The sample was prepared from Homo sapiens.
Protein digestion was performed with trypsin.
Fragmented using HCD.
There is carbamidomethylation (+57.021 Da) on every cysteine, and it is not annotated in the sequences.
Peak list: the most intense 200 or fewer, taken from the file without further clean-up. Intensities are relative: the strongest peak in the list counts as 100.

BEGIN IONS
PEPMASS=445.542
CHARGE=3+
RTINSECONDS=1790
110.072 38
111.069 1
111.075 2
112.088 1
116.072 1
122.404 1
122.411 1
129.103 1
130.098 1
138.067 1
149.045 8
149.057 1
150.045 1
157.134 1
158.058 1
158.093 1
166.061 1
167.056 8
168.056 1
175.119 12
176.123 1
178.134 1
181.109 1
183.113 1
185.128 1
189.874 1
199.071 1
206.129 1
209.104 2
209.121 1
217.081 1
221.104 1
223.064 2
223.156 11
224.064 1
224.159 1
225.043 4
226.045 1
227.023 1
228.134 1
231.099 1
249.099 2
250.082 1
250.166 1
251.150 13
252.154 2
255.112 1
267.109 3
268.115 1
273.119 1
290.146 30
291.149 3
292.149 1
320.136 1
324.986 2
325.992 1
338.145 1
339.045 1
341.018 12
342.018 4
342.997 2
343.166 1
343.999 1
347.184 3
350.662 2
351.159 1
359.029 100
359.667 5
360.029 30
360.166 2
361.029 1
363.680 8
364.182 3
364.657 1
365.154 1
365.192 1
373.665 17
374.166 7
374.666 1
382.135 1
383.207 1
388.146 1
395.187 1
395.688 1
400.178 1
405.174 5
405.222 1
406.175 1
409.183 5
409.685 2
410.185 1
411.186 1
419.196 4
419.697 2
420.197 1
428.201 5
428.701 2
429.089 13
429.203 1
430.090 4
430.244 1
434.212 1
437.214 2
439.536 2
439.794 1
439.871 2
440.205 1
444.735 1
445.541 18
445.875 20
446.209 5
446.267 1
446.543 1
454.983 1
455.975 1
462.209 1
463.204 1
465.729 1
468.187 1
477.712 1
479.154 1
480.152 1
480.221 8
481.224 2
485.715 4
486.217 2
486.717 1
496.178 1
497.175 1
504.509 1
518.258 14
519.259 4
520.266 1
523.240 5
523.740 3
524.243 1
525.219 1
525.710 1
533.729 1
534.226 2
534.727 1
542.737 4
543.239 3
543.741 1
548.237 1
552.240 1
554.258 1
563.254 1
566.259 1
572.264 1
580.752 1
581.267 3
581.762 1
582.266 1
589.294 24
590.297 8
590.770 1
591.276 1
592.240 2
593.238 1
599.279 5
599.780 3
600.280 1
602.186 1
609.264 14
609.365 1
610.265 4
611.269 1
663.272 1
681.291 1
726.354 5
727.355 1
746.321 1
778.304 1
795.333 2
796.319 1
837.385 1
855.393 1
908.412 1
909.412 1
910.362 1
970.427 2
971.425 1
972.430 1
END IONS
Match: HLNN(+0.98)EHALDDR [high, 99%]
PTMs: deamidation on N4
Formula: C54H83N19O21
Theoretical neutral mass: 1333.6011 Da
Intensity explained: 62%
Bonds covered: 10 of 10
Source protein: Forkhead box protein P2 (FOXP2, O15409)
Precursor neutral mass: 1333.604 Da
Marked peaks: imm H at 110.07, imm H isotope at 111.08, imm R-NH3 at 112.09, int AL-CO at 157.13, y1-NH3 at 158.09, y1 at 175.12, y1 isotope at 176.12, int HA-CO at 181.11, int AL at 185.13, int HA at 209.10, a2 at 223.16, a2 isotope at 224.16, int LN at 228.13, int EH-H2O at 249.10, b2 at 251.15, b2 isotope at 252.15, int EH at 267.11, int EH isotope at 268.12, y2-NH3 at 273.12, y2 at 290.15, y2 isotope at 291.15, y2 2nd isotope at 292.15, int EHA-H2O at 320.14, int EHA at 338.15, b3-H2O at 347.18, y6++ at 363.68, y6++ isotope at 364.18, b6-H2O++ at 364.66, b6-NH3++ at 365.15, b3 at 365.19, b6++ at 373.67, b6++ isotope at 374.17, b6++ 2nd isotope at 374.67, int N(+0.98)EH at 382.14, y3-NH3 at 388.15, b7-H2O++ at 400.18, y3 at 405.17, y3 isotope at 406.18, b7++ at 409.18, b7++ isotope at 409.69, b7++ 2nd isotope at 410.19, y7-H2O++ at 419.20, y7-H2O++ isotope at 419.70, y7-H2O++ 2nd isotope at 420.20, y7++ at 428.20, y7++ isotope at 428.70, y7++ 2nd isotope at 429.20, int HALD at 437.21, precursor-H2O+++ at 439.54, precursor-NH3+++ at 439.87, precursor-NH3+++ isotope at 440.21, precursor+++ at 445.54, precursor+++ isotope at 445.88, precursor+++ 2nd isotope at 446.21, precursor+++ 3rd isotope at 446.54, b4-H2O at 462.21, b8++ at 465.73, b4 at 480.22, b4 isotope at 481.22, y8++ at 485.72, y8++ isotope at 486.22, y8++ 2nd isotope at 486.72, int NN(+0.98)EH at 496.18, y4 at 518.26, y4 isotope at 519.26, y4 2nd isotope at 520.27, b9++ at 523.24, b9++ isotope at 523.74, b9++ 2nd isotope at 524.24, y9-H2O++ at 533.73, y9-NH3++ at 534.23, y9-NH3++ isotope at 534.73, y9++ at 542.74, y9++ isotope at 543.24, y9++ 2nd isotope at 543.74, y5-NH3 at 572.26, b10++ at 580.75, a5 at 581.27, a5 isotope at 582.27, y5 at 589.29, y5 isotope at 590.30, y10-NH3++ at 590.77, b5-NH3 at 592.24, b5-NH3 isotope at 593.24, y10++ at 599.28, y10++ isotope at 599.78, y10++ 2nd isotope at 600.28, b5 at 609.26, b5 isotope at 610.27, b5 2nd isotope at 611.27, y6 at 726.35, y6 isotope at 727.36, b6 at 746.32, y7-H2O at 837.39, y7 at 855.39, y8 at 970.43, y8 isotope at 971.43, y8 2nd isotope at 972.43